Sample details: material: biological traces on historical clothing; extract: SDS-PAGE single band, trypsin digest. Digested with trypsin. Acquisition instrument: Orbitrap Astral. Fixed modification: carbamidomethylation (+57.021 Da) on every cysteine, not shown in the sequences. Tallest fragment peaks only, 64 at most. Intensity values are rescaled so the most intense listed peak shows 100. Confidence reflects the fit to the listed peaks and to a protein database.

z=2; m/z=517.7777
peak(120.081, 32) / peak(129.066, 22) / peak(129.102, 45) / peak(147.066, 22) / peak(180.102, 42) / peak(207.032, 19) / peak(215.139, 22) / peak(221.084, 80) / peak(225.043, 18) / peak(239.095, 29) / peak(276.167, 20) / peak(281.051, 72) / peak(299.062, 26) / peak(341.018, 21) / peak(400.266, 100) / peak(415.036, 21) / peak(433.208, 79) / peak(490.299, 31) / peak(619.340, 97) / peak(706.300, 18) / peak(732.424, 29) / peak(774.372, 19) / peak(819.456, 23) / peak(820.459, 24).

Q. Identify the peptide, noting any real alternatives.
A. AGSSLETITR
Probability correct: 0.99

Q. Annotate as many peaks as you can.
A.
129.066: b2
276.167: y2
490.299: y4
619.340: y5
732.424: y6
819.456: y7
820.459: y7 M+1

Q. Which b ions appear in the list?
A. b2.

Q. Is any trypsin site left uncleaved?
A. Missed sites: 0.

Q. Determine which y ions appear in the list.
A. y2, y4, y5, y6 and y7.